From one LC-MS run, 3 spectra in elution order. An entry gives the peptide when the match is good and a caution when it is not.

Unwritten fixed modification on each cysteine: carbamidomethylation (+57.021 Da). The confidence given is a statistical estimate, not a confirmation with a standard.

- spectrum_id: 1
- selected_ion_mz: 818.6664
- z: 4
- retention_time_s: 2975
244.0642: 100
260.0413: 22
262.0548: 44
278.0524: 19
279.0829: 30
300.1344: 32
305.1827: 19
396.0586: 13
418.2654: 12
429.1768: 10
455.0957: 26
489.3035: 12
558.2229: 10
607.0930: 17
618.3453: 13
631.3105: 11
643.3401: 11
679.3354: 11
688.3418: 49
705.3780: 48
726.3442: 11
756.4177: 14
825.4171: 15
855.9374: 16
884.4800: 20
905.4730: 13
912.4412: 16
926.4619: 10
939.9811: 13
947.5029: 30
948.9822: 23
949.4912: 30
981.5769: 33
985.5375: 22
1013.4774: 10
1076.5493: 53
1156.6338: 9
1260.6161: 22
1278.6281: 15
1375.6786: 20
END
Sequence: LSANKELQTPAKENGEVSPW(+15.99)EELSEALSAK
Reliability: 75%
Observed mass: 3270.636 Da
Assigned peaks: y_10 = 1076.5493, y_12^2 = 688.3418, y_7 = 705.3780, int(PW(+15.99)) = 300.1344, b_18^2 iso1 = 949.4912, y_9 = 947.5029, b_18^2 = 948.9822, y_11-H2O = 1260.6161, b_9 = 985.5375, y_12 = 1375.6786, b_8 = 884.4800, y_3 = 305.1827, b_16^2 = 855.9374, y_11 = 1278.6281, b_7 = 756.4177, b_18-H2O^2 = 939.9811, y_6 = 618.3453, b_17^2 = 905.4730, y_5 = 489.3035, y_4 = 418.2654, y_12-H2O^2 = 679.3354, b_6 = 643.3401, y_11-NH3^2 = 631.3105, int(PW(+15.99)EE) = 558.2229, int(PW(+15.99)E) = 429.1768

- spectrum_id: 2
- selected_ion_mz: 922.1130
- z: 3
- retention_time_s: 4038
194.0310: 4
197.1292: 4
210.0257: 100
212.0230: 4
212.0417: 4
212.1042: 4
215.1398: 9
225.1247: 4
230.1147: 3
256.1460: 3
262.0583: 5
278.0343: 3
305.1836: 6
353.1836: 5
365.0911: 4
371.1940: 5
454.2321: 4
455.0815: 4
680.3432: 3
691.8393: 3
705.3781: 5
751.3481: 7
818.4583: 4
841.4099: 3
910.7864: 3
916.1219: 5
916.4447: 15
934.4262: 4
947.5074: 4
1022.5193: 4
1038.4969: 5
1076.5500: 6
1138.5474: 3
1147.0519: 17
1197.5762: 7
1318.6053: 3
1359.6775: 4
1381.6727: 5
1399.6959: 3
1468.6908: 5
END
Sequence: unknown
Observed mass: 2763.317 Da

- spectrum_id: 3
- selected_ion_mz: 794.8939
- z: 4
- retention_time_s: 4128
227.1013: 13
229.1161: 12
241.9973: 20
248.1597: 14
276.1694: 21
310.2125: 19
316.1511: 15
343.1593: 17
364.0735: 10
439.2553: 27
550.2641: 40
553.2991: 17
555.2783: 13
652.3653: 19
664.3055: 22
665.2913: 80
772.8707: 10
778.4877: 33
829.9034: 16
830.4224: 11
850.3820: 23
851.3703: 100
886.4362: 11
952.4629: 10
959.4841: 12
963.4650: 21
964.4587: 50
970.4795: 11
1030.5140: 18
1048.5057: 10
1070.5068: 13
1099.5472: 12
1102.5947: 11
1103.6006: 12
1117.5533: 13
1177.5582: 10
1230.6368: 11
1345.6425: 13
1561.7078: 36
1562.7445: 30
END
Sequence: FKPLAGTDEASLDSEPLVENVLWN(+0.98)GNMTK
Reliability: 98%
Intensity explained: 74%
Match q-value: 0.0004
Protein match: Coilin (COIL, Q8RWK8)
Location: 340-368
Taxon: Arabidopsis thaliana
Observed mass: 3175.546 Da
Assigned peaks: y_7 = 851.3703, y_6 = 665.2913, y_8 = 964.4587, y_5 = 550.2641, b_15 = 1561.7078, int(EPLV) = 439.2553, b_2 = 276.1694, int(PLVENV) = 652.3653, int(PLV) = 310.2125, b_10 = 1030.5140, int(PLVEN) = 553.2991, int(VEN) = 343.1593, b_16^2 = 829.9034, int(SLD) = 316.1511, y_2 = 248.1597, int(PLAGTD) = 555.2783, int(EP) = 227.1013, b_11 = 1117.5533, b_13 = 1345.6425, b_9 = 959.4841, b_11-H2O = 1099.5472, int(LD) = 229.1161, b_12 = 1230.6368, b_17^2 = 886.4362, b_15-NH3^2 = 772.8707, b_20-H2O^2 = 1048.5057, y_10 = 1177.5582

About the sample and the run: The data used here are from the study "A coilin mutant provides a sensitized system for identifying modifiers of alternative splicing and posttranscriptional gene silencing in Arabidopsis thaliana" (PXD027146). Organism of origin: Arabidopsis thaliana. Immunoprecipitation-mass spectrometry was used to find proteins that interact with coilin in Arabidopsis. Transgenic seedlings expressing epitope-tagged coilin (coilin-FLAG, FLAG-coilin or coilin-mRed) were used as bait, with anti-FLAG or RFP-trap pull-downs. Sample details: strain: Col-0; material: seedlings; time: 2 weeks old. Peptides were generated by digestion with trypsin. Fragmentation by HCD; spectra measured on Q Exactive.